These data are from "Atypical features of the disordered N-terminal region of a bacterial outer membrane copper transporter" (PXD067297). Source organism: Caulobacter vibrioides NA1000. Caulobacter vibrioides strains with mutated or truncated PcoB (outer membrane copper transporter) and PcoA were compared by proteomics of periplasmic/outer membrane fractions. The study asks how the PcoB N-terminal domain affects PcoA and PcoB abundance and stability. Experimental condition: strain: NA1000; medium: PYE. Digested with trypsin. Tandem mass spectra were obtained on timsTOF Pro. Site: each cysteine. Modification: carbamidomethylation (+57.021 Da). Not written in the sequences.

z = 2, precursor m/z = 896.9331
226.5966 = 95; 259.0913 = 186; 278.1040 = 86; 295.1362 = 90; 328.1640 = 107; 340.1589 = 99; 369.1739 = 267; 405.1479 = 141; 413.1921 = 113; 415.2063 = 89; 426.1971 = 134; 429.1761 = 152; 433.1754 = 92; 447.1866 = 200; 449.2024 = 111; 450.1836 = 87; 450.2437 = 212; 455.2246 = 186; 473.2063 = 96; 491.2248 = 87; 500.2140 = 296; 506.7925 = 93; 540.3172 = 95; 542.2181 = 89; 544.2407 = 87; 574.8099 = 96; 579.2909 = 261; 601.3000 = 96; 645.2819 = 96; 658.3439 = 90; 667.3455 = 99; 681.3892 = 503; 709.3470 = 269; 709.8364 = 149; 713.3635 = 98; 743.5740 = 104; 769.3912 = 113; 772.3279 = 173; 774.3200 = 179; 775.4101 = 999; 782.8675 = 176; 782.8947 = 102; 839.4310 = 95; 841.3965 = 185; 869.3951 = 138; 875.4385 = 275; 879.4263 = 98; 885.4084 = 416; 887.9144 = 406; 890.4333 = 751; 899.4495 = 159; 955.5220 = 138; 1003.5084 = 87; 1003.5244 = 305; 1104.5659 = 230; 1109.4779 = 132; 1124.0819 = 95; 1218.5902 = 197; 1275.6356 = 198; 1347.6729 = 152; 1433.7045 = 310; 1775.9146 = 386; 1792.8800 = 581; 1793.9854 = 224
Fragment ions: 450.2437 (y3); 579.2909 (y4); 775.4101 (y6); 890.4333 (y7); 1003.5244 (y8); 1104.5659 (y9); 1218.5902 (y10); 1275.6356 (y11); 1433.7045 (y13); 782.8675 (y14++); 839.4310 (y15++); 447.1866 (b4); 601.3000 (y10-NH3++); 429.1761 (b4-H2O); 500.2140 (b5-H2O); 772.3279 (b8-H2O); 885.4084 (b9-H2O); 887.9144 (prec-H2O++)
Top hit: DIMSAGNTIDPVEQFR
Confidence: confident, 99%
Chemical formula: C76H121N21O27S
Precursor error: +3.1 ppm
Intensity explained: 44%
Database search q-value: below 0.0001
Observed mass: 1791.852 Da
Cleavage: one end was not made by the enzyme